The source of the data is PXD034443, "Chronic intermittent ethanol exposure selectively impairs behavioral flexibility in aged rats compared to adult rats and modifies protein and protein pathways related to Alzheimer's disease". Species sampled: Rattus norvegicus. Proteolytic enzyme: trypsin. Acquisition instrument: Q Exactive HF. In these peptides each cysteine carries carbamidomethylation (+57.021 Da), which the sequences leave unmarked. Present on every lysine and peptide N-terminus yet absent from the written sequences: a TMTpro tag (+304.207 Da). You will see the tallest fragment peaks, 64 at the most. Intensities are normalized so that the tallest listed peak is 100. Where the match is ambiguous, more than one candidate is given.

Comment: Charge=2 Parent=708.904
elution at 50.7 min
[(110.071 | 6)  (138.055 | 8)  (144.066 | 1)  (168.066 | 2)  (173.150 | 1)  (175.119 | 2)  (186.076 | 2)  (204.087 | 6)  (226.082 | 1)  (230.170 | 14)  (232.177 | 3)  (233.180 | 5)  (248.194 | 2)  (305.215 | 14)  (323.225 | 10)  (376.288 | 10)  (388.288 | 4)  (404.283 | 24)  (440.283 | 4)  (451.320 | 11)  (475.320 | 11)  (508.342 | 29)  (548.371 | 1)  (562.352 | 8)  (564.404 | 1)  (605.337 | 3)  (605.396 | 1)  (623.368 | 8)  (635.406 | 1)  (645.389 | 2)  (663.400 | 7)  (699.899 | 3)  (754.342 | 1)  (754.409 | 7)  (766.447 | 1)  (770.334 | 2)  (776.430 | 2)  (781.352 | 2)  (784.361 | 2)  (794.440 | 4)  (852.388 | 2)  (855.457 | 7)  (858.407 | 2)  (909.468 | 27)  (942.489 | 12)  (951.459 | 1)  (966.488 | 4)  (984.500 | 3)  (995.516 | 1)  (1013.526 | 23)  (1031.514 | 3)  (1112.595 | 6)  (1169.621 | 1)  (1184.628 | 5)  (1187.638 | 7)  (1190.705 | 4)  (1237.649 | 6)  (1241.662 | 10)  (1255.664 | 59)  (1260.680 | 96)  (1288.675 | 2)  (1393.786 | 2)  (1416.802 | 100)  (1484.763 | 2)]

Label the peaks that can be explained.
y1+ at 451.320; y2+ at 508.342; y3+ at 623.368; y4+ at 754.409; y5+ at 855.457; y6+ at 942.489; y7+ at 1013.526; b1+ at 404.283; b2+ at 475.320; b3+ at 562.352; b4+ at 663.400; b5+ at 794.440; b6+ at 909.468; b7+ at 966.488; y7-H2O+ at 995.516; b4-H2O+ at 645.389; b5-H2O+ at 776.430; a1+ at 376.288; a4+ at 635.406; a5+ at 766.447; parent-H2O++ at 699.899; parent+ at 1416.802; tag ion at 305.215

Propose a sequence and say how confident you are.
* VASTMDGK [almost certain, 99%]

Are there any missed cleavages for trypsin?
Zero.

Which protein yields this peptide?
Erbin (Erbin, A0A8I6AE43), residues 897 to 904; the same sequence is also encoded elsewhere (other genes: 1).

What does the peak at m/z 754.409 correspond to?
At m/z 754.409: y4+, corresponding to the last 4 residues (MDGK), charge 1+.

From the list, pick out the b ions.
b1, b2, b3, b4, b5, b6 and b7.